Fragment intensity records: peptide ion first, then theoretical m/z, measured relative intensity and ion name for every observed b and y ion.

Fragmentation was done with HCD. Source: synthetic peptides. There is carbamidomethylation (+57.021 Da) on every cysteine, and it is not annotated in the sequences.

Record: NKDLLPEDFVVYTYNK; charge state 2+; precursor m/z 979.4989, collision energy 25
147.113 1 y1
243.145 10 b2
261.156 4 y2
358.172 12 b3
424.219 4 y3
471.256 17 b4
525.267 6 y4
584.340 58 b5
635.838 1 b11^2
681.393 1 b6
687.832 1 y11^2
688.330 10 y5
767.893 1 b13^2
787.398 6 y6
810.436 1 b7
886.467 2 y7
906.446 1 b15^2
922.477 3 y15^2
925.463 3 b8
1033.535 4 y8
1072.531 1 b9
1148.562 2 y9
1171.599 3 b10
1270.668 5 b11
1277.605 2 y10
1374.658 100 y11
1433.731 3 b12
1487.742 13 y12
1534.779 2 b13
1600.826 5 y13
1697.842 1 b14
1715.853 9 y14

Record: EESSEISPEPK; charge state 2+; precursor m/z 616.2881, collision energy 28
147.113 21 y1
244.166 48 y2
259.092 29 b2
346.124 4 b3
373.208 4 y3
470.261 33 y4
557.293 100 y5
562.199 6 b5
670.377 56 y6
675.283 6 b6
799.420 29 y7
886.452 20 y8
973.484 50 y9

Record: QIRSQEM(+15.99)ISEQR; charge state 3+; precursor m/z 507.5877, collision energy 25
175.119 3 y1
242.150 2 b2
260.130 5 y4^2
303.178 16 y2
307.174 1 b5^2
316.672 6 y5^2
371.696 8 b6^2
390.189 10 y6^2
432.220 17 y3
445.213 29 b7^2
454.711 1 y7^2
485.283 2 b4
519.252 100 y4
545.271 3 b9^2
613.342 6 b5
632.336 52 y5
640.307 21 y10^2
696.849 8 y11^2
742.384 12 b6
779.372 12 y6
889.420 12 b7
908.414 3 y7
1002.504 1 b8

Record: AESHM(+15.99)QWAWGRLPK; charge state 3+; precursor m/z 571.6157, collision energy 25
201.087 34 b2
244.166 8 y2
378.729 31 y6^2
414.248 24 y7^2
443.679 24 b7^2
479.198 30 b8^2
570.372 50 y5
644.835 30 y10^2
678.799 6 b11^2
700.272 17 b6
713.364 24 y11^2
735.341 30 b12^2
756.452 100 y6
756.880 99 y12^2
821.401 21 y13^2
827.489 42 y7
886.351 7 b7
957.388 28 b8

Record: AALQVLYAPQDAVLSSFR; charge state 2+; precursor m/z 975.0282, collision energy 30
143.081 3 b2
175.119 5 y1
256.166 11 b3
384.224 20 b4
483.293 28 b5
496.251 9 y4
596.377 12 b6
759.440 6 b7
779.441 16 y7
830.477 6 b8
1119.579 100 y10
1190.616 62 y11
1353.680 66 y12
1466.764 36 y13
1565.832 11 y14

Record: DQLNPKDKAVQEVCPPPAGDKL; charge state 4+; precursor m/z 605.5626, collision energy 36
132.102 17 y1
244.093 85 b2
260.197 22 y2
300.671 7 y6^2
349.198 20 y7^2
357.177 36 b3
375.224 3 y3
397.724 30 y8^2
432.245 11 y4
456.237 8 b12^3
470.248 5 b8^2
471.220 17 b4
477.739 2 y9^2
503.282 19 y5
505.767 3 b9^2
555.301 3 b10^2
600.335 100 y6
619.330 3 b11^2
663.335 5 b18^3
683.852 22 b12^2
697.388 54 y7
720.685 5 b20^3
733.386 25 b13^2
794.441 27 y8
813.401 27 b14^2
954.471 4 y9
1010.527 4 b9
1109.595 5 b10

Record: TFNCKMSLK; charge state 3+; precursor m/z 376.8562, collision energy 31
147.113 100 y1
249.123 11 b2
260.197 25 y2
303.686 3 y5^2
347.229 55 y3
383.701 45 y6^2
440.723 56 y7^2
478.269 68 y4
514.257 30 y8^2
606.364 49 y5
766.395 54 y6
880.438 21 y7

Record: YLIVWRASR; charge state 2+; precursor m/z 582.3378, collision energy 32
175.119 43 y1
262.151 5 y2
277.155 100 b2
333.188 15 y3
338.188 5 y5^2
387.722 13 y6^2
390.239 30 b3
444.264 33 y7^2
489.289 9 y4
500.806 21 y8^2
675.369 18 y5
774.437 19 y6
831.488 6 b6
887.521 15 y7
902.525 5 b7
989.557 18 b8
1000.605 2 y8

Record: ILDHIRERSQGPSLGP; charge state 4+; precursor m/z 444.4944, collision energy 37
116.071 100 y1
173.092 59 y2
227.175 3 b2
240.134 1 b4^2
342.202 1 b3
435.906 4 b11^3
468.257 1 b12^3
479.261 2 b4
517.299 2 b8^2
560.815 24 b9^2
592.345 1 b5
624.844 3 b10^2
653.355 30 b11^2
701.881 5 b12^2
717.384 3 y13^2
745.397 24 b13^2
877.489 1 b7

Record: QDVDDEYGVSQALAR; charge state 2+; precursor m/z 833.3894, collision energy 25
175.119 15 y1
244.093 28 b2
246.156 21 y2
343.161 24 b3
359.240 15 y3
430.277 14 y4
458.188 8 b4
482.764 2 y9^2
558.336 14 y5
573.215 11 b5
645.368 100 y6
702.258 16 b6
744.436 18 y7
801.458 100 y8
865.321 11 b7
922.342 6 b8
964.521 72 y9
1021.411 11 b9
1093.564 27 y10
1208.591 21 y11
1307.539 2 b12
1323.618 40 y12
1420.623 4 b13
1422.686 20 y13
1491.660 2 b14
1537.713 5 y14

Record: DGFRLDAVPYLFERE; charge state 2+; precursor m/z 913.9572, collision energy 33
148.060 1 y1
173.056 1 b2
304.162 7 y2
320.124 2 b3
388.190 1 b7^2
433.204 1 y3
437.725 1 b8^2
476.225 4 b4
477.240 1 y7^2
486.251 2 b9^2
567.783 1 b10^2
580.273 2 y4
589.309 6 b5
624.325 1 b11^2
693.357 1 y5
704.336 14 b6
754.399 1 y12^2
775.373 3 b7
827.933 1 y13^2
840.431 5 b14^2
856.444 100 y14^2
874.442 11 b8
953.473 17 y7
971.495 1 b9
1052.541 3 y8
1123.578 14 y9
1134.558 3 b10
1238.605 4 y10
1247.642 3 b11
1351.689 4 y11
1394.710 1 b12
1523.753 2 b13

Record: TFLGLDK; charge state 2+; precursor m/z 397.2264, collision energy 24
147.113 4 y1
249.123 33 b2
262.140 10 y2
273.168 1 y5^2
346.703 3 y6^2
362.207 2 b3
375.224 3 y3
419.229 1 b4
432.245 33 y4
545.329 100 y5
647.340 1 b6
692.398 14 y6